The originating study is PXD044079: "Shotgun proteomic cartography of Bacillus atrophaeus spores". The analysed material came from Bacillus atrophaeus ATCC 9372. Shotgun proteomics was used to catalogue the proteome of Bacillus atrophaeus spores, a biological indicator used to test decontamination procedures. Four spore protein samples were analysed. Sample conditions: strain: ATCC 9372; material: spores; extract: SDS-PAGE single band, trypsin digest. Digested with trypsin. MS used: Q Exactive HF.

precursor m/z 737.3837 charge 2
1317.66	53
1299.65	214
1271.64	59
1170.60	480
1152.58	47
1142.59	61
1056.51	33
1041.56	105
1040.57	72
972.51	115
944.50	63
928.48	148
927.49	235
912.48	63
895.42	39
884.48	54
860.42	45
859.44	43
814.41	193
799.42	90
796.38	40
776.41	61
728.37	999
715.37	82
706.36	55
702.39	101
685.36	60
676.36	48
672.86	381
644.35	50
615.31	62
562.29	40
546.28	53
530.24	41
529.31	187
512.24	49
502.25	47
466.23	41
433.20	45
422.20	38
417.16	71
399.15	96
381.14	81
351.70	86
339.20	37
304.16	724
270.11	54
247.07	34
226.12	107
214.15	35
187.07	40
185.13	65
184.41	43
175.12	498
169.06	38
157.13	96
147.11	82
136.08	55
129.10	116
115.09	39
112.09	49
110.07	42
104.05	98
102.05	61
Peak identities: 175.12 y1 +R, 304.16 y2 +E, 433.20 y3 +E, 546.28 y4 +L, 702.39 y5 +R, 944.50 y7 +IE, 529.31 y8²⁺ +I, 644.35 y10²⁺ +TE, 672.86 y11²⁺ +G, 187.07 b2 +EG, 417.16 b4 +TE, 530.24 b5 +I, 928.48 b8 +IER, 1041.56 b9 +L, 1170.60 b10 +E, 1299.65 b11 +E, 685.36 y5-NH3, 814.41 y6-NH3, 927.49 y7-NH3, 1040.57 y8-NH3, 169.06 b2-H2O, 270.11 b3-H2O, 399.15 b4-H2O, 512.24 b5-H2O, 1152.58 b10-H2O, 102.05 a1, 502.25 a5, 1271.64 a11, 728.37 prec-H2O²⁺, 112.09 Imm-R-NH3
Best candidate: EGTEIIERLEER (confidence 99%)
Mods: none | Molecular formula: C61H104N18O24 | Monoisotopic mass: 1472.7471 Da | Error: +3.9 ppm | Intensity explained: 72% | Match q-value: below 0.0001 | Species: Bacillus atrophaeus